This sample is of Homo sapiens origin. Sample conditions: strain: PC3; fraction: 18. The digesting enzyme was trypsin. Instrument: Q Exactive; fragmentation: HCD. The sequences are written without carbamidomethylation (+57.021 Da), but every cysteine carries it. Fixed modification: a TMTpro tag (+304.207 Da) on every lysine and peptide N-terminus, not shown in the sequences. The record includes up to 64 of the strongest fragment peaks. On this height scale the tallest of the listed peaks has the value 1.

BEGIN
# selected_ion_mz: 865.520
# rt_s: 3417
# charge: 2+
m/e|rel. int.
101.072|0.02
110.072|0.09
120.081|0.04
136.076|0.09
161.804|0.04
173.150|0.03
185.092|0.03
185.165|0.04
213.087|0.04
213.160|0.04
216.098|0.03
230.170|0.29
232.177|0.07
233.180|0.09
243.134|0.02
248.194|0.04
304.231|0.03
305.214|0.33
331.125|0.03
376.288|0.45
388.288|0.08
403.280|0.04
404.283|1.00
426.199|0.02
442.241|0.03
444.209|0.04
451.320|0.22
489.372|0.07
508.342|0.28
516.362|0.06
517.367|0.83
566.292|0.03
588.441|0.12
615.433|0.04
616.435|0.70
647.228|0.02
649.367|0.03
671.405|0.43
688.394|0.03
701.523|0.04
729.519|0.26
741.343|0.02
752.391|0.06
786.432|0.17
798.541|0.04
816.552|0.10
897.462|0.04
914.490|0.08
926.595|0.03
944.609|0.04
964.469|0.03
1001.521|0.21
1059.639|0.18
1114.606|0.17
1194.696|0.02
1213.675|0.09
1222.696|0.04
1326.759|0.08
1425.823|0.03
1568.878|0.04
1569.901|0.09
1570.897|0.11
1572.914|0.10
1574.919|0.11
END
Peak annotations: 451.32 y1 +K, 508.34 y2 +G, 671.41 y3 +Y, 786.43 y4 +D, 914.49 y5 +Q, 1001.52 y6 +S, 1114.61 y7 +L, 1213.68 y8 +V, 1326.76 y9 +L, 404.28 b1 +V, 517.37 b2 +L, 616.44 b3 +V, 729.52 b4 +L, 816.55 b5 +S, 944.61 b6 +Q, 1059.64 b7 +D, 1222.70 b8 +Y, 897.46 y5-NH3, 798.54 b5-H2O, 926.60 b6-H2O, 376.29 a1, 489.37 a2, 588.44 a3, 701.52 a4, 185.17 internal-LV-CO, 213.16 internal-LV, 216.10 internal-SQ, 331.13 internal-SQD, 444.21 internal-LSQD, 101.07 imm(Q), 136.08 imm(Y), 305.21 whole tag
Sequence: VLVLSQDYGK
Est. probability: 0.99
PTMs: only the fixed ones
Formula: C67[13C]14H134N14[15N]4O22
Theoretical neutral mass: 1729.0271 Da
Share of listed intensity explained: 78%
Cleavages seen: 9 of 9
Residues whose order the peaks leave open: none